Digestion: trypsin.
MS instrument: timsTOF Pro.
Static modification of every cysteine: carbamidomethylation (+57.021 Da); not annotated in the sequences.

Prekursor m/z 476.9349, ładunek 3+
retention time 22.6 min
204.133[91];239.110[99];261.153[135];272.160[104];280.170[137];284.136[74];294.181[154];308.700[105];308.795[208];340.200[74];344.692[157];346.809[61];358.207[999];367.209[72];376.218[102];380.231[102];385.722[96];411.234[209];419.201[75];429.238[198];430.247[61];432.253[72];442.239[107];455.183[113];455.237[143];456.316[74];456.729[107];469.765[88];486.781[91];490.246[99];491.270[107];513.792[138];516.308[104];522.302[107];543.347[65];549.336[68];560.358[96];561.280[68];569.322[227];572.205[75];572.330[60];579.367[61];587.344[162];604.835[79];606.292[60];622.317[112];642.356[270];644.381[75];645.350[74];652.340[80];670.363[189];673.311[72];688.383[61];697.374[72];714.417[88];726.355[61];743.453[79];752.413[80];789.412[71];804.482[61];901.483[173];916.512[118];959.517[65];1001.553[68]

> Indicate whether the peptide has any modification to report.
Yes, the following: cyclisation to pyroglutamate on the N-terminus.

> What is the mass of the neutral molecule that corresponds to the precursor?
1427.783 Da, i.e. (m/z − 1.00728) × 3.

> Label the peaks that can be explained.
{"204.13": "y2", "261.15": "y3", "358.21": "y4", "429.24": "y5", "642.36": "y7", "688.38": "b6", "344.69": "b6 2+", "901.48": "b8", "432.25": "b4-H2O", "569.32": "b5-H2O", "670.36": "b6-H2O", "442.24": "b8-H2O 2+", "604.84": "b12-NH3 2+", "294.18": "a3", "367.21": "internal KHT"}

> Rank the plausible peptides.
(pyro)-QPLKHTVNVAPGGK, probability 99%